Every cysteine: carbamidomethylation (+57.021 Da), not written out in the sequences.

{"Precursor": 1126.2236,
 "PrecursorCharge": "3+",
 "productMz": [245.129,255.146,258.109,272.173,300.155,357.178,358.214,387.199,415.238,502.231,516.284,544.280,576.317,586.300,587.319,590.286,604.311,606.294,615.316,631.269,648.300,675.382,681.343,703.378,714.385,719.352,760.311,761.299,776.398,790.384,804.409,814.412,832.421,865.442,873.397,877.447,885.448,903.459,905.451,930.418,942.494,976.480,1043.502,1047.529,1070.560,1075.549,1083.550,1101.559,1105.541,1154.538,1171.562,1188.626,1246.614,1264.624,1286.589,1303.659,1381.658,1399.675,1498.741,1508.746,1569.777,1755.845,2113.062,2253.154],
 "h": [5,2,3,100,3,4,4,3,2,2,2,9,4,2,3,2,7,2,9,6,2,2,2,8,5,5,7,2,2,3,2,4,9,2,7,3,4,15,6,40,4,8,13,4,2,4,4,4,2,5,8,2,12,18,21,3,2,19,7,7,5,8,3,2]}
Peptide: ALAGAGYVEAPTYPFLGEAVLDQLGLEEDDPR (very strong)
Theoretical neutral mass: 3375.6511 Da; Error: -0.6 ppm; Backbone bonds with an ion: 21 of 31; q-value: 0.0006; Taxon: Streptomyces rimosus; Observed mass: 3375.649 Da; Stretches of unproven order: A1-Y7, P11-T12, P14-F15, G17-E18, P31-R32
Identified fragments:
245.129	int PF
255.146	y2-NH3
258.109	int GEA
272.173	y2
300.155	int VEA
357.178	int LDQ
358.214	int PFL
387.199	y3
415.238	int PFLG
502.231	y4
544.280	int PFLGE
576.317	a7
586.300	b7-H2O
604.311	b7
606.294	int PTYPF
615.316	int PFLGEA
631.269	y5
675.382	a8
703.378	b8
760.311	y6
814.412	b9-H2O
832.421	b9
873.397	y7
885.448	b10-H2O
903.459	b10
930.418	y8
1043.502	y9
1083.550	b12-H2O
1101.559	b12
1154.538	y10-NH3
1171.562	y10
1246.614	b13-H2O
1264.624	b13
1286.589	y11
1381.658	y12-H2O
1399.675	y12
1498.741	y13
1508.746	b15
1569.777	y14
1755.845	y16
2113.062	y19

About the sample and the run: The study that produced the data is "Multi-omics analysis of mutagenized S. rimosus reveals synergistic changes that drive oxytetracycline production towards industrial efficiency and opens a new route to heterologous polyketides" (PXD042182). Origin (species): Streptomyces rimosus subsp. rimosus. The sample: material: cells. Proteins were cut into peptides with trypsin. Instrument for these spectra: Q Exactive HF. Where isotope peaks gave a fragment's charge, it was converted to its singly charged m/z.